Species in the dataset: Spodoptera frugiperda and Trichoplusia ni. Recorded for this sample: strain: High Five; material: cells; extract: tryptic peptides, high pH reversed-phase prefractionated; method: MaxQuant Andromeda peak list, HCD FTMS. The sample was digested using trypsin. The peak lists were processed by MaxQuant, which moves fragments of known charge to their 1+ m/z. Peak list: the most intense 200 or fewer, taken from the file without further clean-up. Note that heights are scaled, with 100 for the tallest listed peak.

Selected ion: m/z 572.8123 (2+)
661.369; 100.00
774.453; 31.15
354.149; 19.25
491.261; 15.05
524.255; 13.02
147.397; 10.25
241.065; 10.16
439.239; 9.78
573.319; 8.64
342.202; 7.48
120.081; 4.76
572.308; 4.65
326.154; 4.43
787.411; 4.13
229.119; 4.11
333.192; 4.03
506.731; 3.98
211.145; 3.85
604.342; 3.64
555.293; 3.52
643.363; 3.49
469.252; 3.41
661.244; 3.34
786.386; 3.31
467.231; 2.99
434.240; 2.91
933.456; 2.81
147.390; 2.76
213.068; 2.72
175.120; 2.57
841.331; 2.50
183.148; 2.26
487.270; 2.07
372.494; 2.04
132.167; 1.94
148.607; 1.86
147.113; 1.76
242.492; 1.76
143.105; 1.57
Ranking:
1. C[Carbamidomethyl]PIIGLGTWK: 0.40
2. C[Carbamidomethyl]PILGIGTWK: 0.40
3. C[Carbamidomethyl]PILGLGTWK: 0.15
The sequence fits with Ile and with Leu.
Measured neutral mass: 1143.610 Da
Interpreted peaks (first sequence):
y1	147.113
y2	333.192
y3	434.240
y4	491.261
y5	604.342
y6	661.369
y7	774.453
y6-H2O	643.363
int. PI-CO	183.148
int. PI	211.145